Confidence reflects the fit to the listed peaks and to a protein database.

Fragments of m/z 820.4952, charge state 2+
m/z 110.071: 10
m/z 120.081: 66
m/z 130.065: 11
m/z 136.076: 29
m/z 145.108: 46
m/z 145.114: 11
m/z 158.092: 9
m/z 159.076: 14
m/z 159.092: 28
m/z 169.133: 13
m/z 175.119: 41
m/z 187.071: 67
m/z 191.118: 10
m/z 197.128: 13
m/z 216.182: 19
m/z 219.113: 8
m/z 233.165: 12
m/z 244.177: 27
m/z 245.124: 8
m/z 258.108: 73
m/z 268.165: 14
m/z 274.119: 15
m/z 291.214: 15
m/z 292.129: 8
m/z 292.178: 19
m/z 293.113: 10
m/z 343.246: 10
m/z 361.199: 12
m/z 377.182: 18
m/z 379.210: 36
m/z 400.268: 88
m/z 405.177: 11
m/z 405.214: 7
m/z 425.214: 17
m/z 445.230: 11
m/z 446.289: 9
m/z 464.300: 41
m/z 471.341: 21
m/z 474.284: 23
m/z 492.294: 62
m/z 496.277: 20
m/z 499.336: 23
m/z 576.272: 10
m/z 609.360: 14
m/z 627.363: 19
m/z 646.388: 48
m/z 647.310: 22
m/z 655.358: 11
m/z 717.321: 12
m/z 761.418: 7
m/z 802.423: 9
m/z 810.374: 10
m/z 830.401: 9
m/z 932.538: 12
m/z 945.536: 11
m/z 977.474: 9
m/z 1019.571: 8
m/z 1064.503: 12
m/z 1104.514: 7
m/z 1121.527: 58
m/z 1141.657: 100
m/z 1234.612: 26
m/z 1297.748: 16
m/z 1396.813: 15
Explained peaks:
ion	m/z
y1	175.119
y6	646.388
y7	761.418
y9	945.536
y11	1141.657
y13	1297.748
y14	1396.813
b1	244.177
b2	343.246
b3	400.268
b4	499.336
y1-NH3	158.092
a1	216.182
a4	471.341
internal PVA	268.165
internal PVALD	496.277
internal PVALDL	609.360
intact tag	145.108
Candidate: [iTRAQ4plex]-VVGVPVALDLITSGR
Confidence: very strong, 99%
Not ruled out: none in contention
Modified residues: an iTRAQ 4-plex tag on the N-terminus
Error: -1.9 ppm
Matched intensity: 36%
Taxon: Mus musculus
Residues whose order the peaks leave open: P5-V6, A7-L8, L10-G14

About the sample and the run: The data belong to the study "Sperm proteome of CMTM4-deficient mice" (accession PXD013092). Sample from Mus musculus. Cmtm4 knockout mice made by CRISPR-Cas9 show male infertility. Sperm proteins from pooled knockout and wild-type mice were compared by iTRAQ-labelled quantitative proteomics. Sample conditions: material: sperm; itraq mix: Cmtm4 knockout and wild type. Digestion was done with trypsin. The mass spectrometer used for acquisition was Q Exactive.